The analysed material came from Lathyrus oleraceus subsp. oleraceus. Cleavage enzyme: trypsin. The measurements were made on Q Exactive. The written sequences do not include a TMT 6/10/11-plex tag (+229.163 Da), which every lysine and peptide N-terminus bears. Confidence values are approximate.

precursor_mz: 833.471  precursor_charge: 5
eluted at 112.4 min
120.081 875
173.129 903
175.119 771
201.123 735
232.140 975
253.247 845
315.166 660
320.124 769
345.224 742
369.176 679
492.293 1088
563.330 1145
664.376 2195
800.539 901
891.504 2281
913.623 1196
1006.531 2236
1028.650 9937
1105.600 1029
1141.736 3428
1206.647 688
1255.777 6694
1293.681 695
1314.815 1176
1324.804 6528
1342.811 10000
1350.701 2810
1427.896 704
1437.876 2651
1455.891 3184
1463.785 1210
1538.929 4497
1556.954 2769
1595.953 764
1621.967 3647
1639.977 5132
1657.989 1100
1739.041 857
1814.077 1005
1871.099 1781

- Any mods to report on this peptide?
  No, none to report.

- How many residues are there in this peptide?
  Peptide length = 36 residues.

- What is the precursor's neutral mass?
  Take the m/z, subtract 1.00728, multiply what remains by 5, and you get 4162.319 Da.

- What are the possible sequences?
  KNVLDINSLTTVGGVIGQGFDILGSTVDNLTAFLGR
Match confidence: high, 99%
Alternative assignments: nothing close

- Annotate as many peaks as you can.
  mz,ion
175.119,y1
232.140,y2
345.224,y3
492.293,y4
563.330,y5
664.376,y6
891.504,y8
1006.531,y9
1105.600,y10
1206.647,y11
1293.681,y12
1350.701,y13
1463.785,y14
800.539,b3
913.623,b4
1028.650,b5
1141.736,b6
1255.777,b7
1342.811,b8
1455.891,b9
1556.954,b10
1657.989,b11
1814.077,b13
1871.099,b14
1324.804,b8-H2O
1437.876,b9-H2O
1538.929,b10-H2O
1639.977,b11-H2O
1739.041,b12-H2O
1314.815,a8
1427.896,a9
173.129,SL-CO internal
201.123,SL internal
315.166,INS internal
320.124,GFD internal
120.081,imm F